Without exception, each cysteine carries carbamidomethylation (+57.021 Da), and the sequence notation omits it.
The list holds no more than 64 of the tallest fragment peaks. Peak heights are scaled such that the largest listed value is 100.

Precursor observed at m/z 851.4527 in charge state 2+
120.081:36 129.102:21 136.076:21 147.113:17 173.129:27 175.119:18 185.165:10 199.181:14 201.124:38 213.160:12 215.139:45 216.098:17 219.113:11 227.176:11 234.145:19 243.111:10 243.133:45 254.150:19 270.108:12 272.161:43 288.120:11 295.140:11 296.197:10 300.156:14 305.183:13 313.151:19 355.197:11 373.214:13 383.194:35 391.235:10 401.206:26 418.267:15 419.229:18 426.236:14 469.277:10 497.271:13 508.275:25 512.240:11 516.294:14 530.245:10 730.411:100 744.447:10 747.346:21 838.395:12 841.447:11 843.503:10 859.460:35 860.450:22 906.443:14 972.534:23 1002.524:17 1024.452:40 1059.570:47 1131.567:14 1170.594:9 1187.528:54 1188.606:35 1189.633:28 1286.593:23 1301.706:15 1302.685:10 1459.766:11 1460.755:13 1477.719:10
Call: LEGTLESLEPSQLASK
How sure: near certain
PTMs: none
Precursor error: +4.5 ppm
Cleavages seen: 12 of 15
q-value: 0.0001
Fragment assignments:
120.081 36 unknown
129.102 21 y1-H2O
136.076 21 unknown
147.113 17 y1
173.129 27 internal SL-CO
175.119 18 unknown
185.165 10 unknown
199.181 14 unknown
201.124 38 internal SL
213.160 12 unknown
215.139 45 a2
216.098 17 internal SQ
219.113 11 unknown
227.176 11 unknown
234.145 19 y2
243.111 10 unknown
243.133 45 b2
254.150 19 unknown
270.108 12 internal EGT-H2O
272.161 43 a3
288.120 11 internal EGT
295.140 11 internal PSQ-H2O
296.197 10 unknown
300.156 14 b3
305.183 13 y3
313.151 19 internal PSQ
355.197 11 unknown
373.214 13 unknown
383.194 35 b4-H2O
391.235 10 unknown
401.206 26 b4
418.267 15 y4
419.229 18 unknown
426.236 14 internal PSQL
469.277 10 unknown
497.271 13 internal PSQLA
508.275 25 unknown
512.240 11 unknown
516.294 14 unknown
530.245 10 unknown
730.411 100 y7
744.447 10 unknown
747.346 21 unknown
838.395 12 unknown
841.447 11 y8-H2O
843.503 10 unknown
859.460 35 y8
860.450 22 unknown
906.443 14 unknown
972.534 23 y9
1002.524 17 unknown
1024.452 40 unknown
1059.570 47 y10
1131.567 14 unknown
1170.594 9 y11-H2O
1187.528 54 unknown
1188.606 35 y11
1189.633 28 unknown
1286.593 23 unknown
1301.706 15 y12
1302.685 10 unknown
1459.766 11 y14
1460.755 13 unknown
1477.719 10 unknown

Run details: The sample was digested using trypsin. Peptide fragmentation: HCD.